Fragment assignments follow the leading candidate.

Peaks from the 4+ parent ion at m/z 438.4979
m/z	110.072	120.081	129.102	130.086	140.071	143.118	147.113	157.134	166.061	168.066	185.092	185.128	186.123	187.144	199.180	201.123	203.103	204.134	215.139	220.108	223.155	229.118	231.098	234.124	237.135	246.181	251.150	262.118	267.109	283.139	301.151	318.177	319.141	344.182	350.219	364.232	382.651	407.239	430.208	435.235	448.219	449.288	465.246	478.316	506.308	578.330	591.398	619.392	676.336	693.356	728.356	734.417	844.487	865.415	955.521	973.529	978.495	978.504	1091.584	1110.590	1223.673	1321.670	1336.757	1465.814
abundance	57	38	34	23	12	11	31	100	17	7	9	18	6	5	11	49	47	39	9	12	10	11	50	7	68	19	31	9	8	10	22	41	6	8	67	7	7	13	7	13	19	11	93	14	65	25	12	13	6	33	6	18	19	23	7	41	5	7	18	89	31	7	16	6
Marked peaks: {"immonium H": 110.072, "y1-H2O": 129.102, "y1-NH3": 130.086, "y1": 147.113, "a2": 157.134, "b2": 185.128, "y2": 246.181, "int. ITE": 344.182, "int. ILH": 364.232, "y7": 844.487, "y8-H2O": 955.521, "y8": 973.529, "y9": 1110.590, "y10": 1223.673, "y11": 1336.757}
Best hit: AITEILHEAERLEVK
Confidence: very strong
Modifications: none
Elemental formula: C77H131N21O25
Cleavages seen: 8 of 14
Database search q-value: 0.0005
Measured neutral mass: 1749.962 Da

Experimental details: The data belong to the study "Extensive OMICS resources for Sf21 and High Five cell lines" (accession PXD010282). The study covers Spodoptera frugiperda and Trichoplusia ni. Experimental condition: strain: Sf21; material: cells; extract: tryptic peptides, high pH reversed-phase prefractionated; method: MaxQuant Andromeda peak list, HCD FTMS. The digesting enzyme was trypsin. Where isotope peaks gave a fragment's charge, it was converted to its singly charged m/z.